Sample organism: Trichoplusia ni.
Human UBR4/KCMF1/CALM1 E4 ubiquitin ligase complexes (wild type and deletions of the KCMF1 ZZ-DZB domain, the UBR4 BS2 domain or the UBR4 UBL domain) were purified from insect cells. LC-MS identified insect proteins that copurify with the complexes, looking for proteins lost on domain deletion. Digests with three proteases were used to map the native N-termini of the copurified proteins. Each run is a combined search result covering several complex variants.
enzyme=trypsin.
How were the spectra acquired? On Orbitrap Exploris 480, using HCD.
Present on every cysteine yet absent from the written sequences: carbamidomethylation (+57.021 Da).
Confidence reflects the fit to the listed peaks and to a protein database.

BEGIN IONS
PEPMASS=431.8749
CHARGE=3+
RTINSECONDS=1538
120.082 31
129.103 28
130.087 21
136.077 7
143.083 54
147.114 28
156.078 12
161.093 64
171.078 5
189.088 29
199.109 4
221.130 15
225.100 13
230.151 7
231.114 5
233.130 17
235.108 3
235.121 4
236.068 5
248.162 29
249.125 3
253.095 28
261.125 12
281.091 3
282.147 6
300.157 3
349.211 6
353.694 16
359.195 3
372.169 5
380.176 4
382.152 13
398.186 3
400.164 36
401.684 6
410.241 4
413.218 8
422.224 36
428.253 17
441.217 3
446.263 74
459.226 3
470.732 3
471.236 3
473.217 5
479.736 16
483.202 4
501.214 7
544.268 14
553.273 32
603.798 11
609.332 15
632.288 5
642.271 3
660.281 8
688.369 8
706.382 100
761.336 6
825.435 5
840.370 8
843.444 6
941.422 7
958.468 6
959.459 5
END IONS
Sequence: STFDHPYPTTK [0.99]
Precursor mass error: -0.7 ppm
Intensity explained: 82%
Neutral mass: 1292.603 Da
Annotated peaks:
immonium F 120.082
y(1)-H2O 129.103
y(1)-NH3 130.087
immonium Y 136.077
y(1) 147.114
a(2) 161.093
b(2)-H2O 171.078
b(2) 189.088
int. PT 199.109
int. TF-CO 221.130
int. DH-CO 225.100
y(2)-H2O 230.151
int. TF-H2O 231.114
int. PY-CO 233.130
int. HP 235.121
y(2) 248.162
int. TF 249.125
int. DH 253.095
int. PY 261.125
int. PTT-H2O 282.147
int. PTT 300.157
y(3) 349.211
y(6)++ 353.694
int. HPY 398.186
int. FDH 400.164
y(7)-H2O++ 413.218
y(7)++ 422.224
y(4)-H2O 428.253
y(4) 446.263
int. PYPT 459.226
y(8)-H2O++ 470.732
y(8)-H2O++ M+1 471.236
y(8)++ 479.736
int. TFDH 501.214
y(9)-H2O++ 544.268
y(9)++ 553.273
y(10)++ 603.798
y(5) 609.332
y(6)-H2O 688.369
y(6) 706.382
y(7)-H2O 825.435
y(7) 843.444
y(8) 958.468